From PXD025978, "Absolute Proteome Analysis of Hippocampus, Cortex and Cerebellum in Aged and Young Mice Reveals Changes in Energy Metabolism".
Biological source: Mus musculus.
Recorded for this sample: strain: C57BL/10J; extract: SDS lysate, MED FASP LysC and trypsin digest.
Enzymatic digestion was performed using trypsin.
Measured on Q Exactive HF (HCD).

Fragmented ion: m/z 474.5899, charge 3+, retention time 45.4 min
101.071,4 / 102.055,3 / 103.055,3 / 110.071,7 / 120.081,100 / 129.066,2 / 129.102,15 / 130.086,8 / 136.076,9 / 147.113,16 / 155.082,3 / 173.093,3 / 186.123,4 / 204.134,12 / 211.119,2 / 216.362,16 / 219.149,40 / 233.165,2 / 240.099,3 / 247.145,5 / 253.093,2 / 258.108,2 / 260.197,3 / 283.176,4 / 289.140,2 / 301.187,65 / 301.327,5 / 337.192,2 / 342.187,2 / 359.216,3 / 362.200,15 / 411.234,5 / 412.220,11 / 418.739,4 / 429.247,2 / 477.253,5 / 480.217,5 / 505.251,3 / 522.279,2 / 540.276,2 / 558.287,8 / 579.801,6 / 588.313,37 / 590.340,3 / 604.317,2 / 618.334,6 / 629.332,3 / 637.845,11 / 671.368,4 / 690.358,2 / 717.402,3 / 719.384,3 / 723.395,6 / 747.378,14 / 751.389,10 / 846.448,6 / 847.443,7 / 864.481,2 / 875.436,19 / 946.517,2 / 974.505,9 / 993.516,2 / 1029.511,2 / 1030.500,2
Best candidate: FVARNYLEQPGK (confidence 99%)
Precursor error: +1.1 ppm
Bonds covered: 8 of 11
Species: Mus musculus
Observed mass: 1420.748 Da
Order not shown by the fragments: A3-Y6
Labelled peaks:
147.113,y1
204.134,y2
301.187,y3
429.247,y4
558.287,y5
671.368,y6
588.313,y10++
637.845,y11++
247.145,b2
751.389,b6
864.481,b7
993.516,b8
129.102,y1-H2O
130.086,y1-NH3
186.123,y2-H2O
283.176,y3-H2O
411.234,y4-H2O
412.220,y4-NH3
540.276,y5-H2O
579.801,y10-NH3++
847.443,b7-NH3
219.149,a2
723.395,a6
155.082,int PG
240.099,int EQ-H2O
258.108,int EQ
342.187,int ARN
505.251,int ARNY
101.071,imm. Q
102.055,imm. E
120.081,imm. F
136.076,imm. Y